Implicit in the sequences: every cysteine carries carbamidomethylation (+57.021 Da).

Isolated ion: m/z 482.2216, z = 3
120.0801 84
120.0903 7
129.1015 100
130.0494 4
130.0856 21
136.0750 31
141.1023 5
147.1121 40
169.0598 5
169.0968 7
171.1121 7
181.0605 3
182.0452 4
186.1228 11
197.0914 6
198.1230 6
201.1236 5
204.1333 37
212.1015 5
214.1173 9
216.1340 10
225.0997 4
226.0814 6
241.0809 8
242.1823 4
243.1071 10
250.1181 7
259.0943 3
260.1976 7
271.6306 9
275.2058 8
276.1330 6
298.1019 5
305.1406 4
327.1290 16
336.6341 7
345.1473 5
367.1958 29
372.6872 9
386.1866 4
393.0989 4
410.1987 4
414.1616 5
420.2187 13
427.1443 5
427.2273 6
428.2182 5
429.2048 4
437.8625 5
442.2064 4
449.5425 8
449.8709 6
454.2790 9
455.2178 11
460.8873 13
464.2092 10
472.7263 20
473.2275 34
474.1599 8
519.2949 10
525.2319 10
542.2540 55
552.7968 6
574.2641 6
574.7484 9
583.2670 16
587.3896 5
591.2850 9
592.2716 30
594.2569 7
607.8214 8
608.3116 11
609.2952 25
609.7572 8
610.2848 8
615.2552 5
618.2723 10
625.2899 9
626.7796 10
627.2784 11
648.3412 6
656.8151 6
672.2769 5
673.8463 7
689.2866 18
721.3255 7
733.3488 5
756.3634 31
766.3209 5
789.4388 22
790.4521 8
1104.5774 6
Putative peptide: KSPNDM[+15.9949]FQNYGK
Confidence: secure
Modified residues: oxidation on M6
Chemical formula: C62H93N17O21S
Error: -1.6 ppm
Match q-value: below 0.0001
Organism: Caenorhabditis elegans
Order not fixed by the main ion series: K1-S2, P3-N4, Q8-N9
Ion assignments: {"147.1121": "y1", "204.1333": "y2", "367.1958": "y3", "609.2952": "y5", "756.3634": "y6", "216.1340": "b2", "427.2273": "b4", "214.1173": "b4++", "542.2540": "b5", "271.6306": "b5++", "689.2866": "b6", "345.1473": "b6++", "129.1015": "y1-H2O", "130.0856": "y1-NH3", "186.1228": "y2-H2O", "464.2092": "y4-NH3", "592.2716": "y5-NH3", "198.1230": "b2-H2O", "410.1987": "b4-NH3", "525.2319": "b5-NH3", "625.2899": "b6-CH4SO", "336.6341": "b6-NH3++", "460.8873": "precursor-CH4SO+++", "212.1015": "int. PN", "243.1071": "int. QN", "276.1330": "int. FQ", "327.1290": "int. PND", "414.1616": "int. SPND", "474.1599": "int. PNDM[+15.9949]", "120.0801": "Imm-F", "136.0750": "Imm-Y"}

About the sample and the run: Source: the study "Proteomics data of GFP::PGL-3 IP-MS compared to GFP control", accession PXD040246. Taxon: Caenorhabditis elegans. Enzyme: trypsin. These are HCD spectra acquired on Orbitrap Exploris 480.